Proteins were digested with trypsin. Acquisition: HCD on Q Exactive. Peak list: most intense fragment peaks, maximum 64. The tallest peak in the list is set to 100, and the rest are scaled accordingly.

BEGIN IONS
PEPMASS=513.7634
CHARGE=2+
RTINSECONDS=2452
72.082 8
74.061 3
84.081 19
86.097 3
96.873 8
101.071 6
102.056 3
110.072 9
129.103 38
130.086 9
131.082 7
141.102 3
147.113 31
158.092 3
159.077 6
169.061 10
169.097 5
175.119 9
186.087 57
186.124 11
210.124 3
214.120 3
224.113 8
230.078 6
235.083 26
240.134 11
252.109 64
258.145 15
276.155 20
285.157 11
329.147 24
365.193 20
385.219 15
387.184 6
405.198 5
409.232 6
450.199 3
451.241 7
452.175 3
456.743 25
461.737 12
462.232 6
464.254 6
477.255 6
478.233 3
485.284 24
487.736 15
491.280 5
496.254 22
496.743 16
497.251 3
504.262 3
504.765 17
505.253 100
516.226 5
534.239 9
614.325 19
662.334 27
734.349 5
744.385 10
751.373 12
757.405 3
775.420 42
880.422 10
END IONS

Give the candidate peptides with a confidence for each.
#1 NHIKEEEK 99%

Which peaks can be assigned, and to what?
imm K-NH3: 84.081
imm L/I: 86.097
imm E: 102.056
imm H: 110.072
y1-H2O: 129.103
y1-NH3: 130.086
y1: 147.113
a2: 224.113
b2-NH3: 235.083
b2: 252.109
y2-H2O: 258.145
y2: 276.155
b3: 365.193
y3-H2O: 387.184
y3: 405.198
y7^2+: 456.743
parent-NH3^2+: 505.253
y4-H2O: 516.226
y4: 534.239
y5: 662.334
b6-NH3: 734.349
b6: 751.373
y6-H2O: 757.405
y6: 775.420
b7: 880.422

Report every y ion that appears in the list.
y1, y2, y3, y4, y5, y6 and y7.

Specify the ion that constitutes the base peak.
The peak at m/z 505.253 is assigned to parent-NH3^2+, which represents the whole peptide after loss of ammonia.

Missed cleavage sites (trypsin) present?
The chain stayed uncut after K4, which makes 1.

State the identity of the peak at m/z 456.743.
m/z: 456.743 | Ion: y7^2+ | Description: the last 7 residues (HIKEEEK), charge 2+